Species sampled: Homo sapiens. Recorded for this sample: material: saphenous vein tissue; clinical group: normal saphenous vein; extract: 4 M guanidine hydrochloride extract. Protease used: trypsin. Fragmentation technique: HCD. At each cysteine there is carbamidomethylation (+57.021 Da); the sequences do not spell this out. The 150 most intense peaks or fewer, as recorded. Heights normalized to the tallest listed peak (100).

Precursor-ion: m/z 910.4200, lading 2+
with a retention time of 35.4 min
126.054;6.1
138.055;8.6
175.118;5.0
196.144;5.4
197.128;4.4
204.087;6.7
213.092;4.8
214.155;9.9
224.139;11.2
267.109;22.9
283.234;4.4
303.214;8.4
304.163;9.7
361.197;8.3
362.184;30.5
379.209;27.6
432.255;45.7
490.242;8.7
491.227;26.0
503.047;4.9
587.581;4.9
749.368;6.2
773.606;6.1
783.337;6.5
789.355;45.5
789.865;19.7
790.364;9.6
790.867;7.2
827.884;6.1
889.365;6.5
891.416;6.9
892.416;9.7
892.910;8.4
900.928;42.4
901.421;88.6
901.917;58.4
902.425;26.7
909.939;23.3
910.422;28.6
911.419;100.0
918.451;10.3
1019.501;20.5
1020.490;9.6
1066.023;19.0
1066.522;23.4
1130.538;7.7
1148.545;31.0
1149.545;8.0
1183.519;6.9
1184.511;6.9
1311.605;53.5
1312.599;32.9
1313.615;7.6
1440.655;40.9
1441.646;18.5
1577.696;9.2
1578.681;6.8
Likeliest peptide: QLHEYETELEDERK at M+1
Confidence in the match: 90%
Mods: none; Chemical formula: C77H119N21O30; Calculated monoisotopic mass: 1817.8432 Da; Explained intensity: 49%; Bond coverage: 8 of 13; Protein: Myosin-11 (MYH11, P35749); Residues: 1597-1610; Neutral mass: 1818.825 Da (M+1 peak); Order not shown by the fragments: Q1-L2, E8-D11, R13-K14
Peak assignments:
a2: 214.155
b2-H2O: 224.139
internal HE: 267.109
y2: 303.214
b3-H2O: 361.197
b3-NH3: 362.184
b3: 379.209
y3: 432.255
b4-H2O: 490.242
b4-NH3: 491.227
b6-NH3: 783.337
y12(2+): 789.355
p-H2O(2+): 900.928
y7: 918.451
y8: 1019.501
y9-H2O: 1130.538
y9: 1148.545
y9 isotope: 1149.545
y10: 1311.605
y10 isotope: 1312.599
y11: 1440.655
y11 isotope: 1441.646
y12: 1577.696